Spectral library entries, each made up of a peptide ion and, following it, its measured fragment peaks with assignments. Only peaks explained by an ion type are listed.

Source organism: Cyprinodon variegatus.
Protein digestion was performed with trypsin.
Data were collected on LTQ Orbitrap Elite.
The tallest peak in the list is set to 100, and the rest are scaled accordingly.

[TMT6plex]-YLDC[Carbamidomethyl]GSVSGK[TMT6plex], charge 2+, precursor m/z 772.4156
230.170 100 cleaved tag
365.238 23 a1
376.276 9 y1
393.234 33 b1
433.296 16 y2
478.322 4 a2
506.317 10 b2
520.329 26 y3
619.399 7 y4
621.344 33 b3
706.431 5 y5
753.378 5 a4
763.453 11 y6
781.378 5 b4
838.396 8 b5
897.432 12 a6
923.481 16 y7
925.427 15 b6
996.499 7 a7
1024.489 6 b7
1038.509 6 y8
1111.530 4 b8
1151.593 6 y9
1543.820 28 prec
Confidence: 99%